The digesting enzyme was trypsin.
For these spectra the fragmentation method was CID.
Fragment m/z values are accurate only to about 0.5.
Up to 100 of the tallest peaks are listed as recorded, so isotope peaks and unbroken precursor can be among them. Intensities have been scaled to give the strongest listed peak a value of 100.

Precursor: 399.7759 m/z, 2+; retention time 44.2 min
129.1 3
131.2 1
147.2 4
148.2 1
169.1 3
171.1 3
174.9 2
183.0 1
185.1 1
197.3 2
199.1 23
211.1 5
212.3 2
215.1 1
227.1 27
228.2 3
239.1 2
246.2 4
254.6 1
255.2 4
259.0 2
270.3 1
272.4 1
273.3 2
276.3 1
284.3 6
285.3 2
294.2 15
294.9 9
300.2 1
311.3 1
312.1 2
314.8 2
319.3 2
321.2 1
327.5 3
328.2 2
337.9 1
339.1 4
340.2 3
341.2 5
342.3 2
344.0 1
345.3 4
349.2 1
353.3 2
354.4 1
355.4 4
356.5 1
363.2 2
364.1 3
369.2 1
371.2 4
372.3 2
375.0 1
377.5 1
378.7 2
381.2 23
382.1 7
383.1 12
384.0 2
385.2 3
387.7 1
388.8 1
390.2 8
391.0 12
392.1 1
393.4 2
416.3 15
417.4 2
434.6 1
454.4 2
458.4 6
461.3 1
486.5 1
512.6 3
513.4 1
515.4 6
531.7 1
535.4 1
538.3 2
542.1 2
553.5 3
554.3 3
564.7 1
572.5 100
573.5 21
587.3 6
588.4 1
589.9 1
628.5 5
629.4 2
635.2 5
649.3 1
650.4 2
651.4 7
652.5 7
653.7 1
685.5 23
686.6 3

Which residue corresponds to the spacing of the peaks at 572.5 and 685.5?
Observed difference: 113.0. Matching residue: leucine or isoleucine (L/I). Residue mass: 113.1.

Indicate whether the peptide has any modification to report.
Nope.

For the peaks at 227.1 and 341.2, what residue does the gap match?
The match is asparagine (N): gap 114.1, residue mass 114.0.

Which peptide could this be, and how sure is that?
ILNIVVK (99%)

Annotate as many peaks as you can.
147.2,y1
199.1,a2
227.1,b2
246.2,y2
341.2,b3
345.3,y3
391.0,p-H2O++
458.4,y4
553.5,b5
572.5,y5
573.5,y5 13C
652.5,b6
653.7,b6 13C
685.5,y6
686.6,y6 13C

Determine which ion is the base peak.
m/z 572.5 is assigned as y5, that is, the last 5 residues (NIVVK), charge 1+.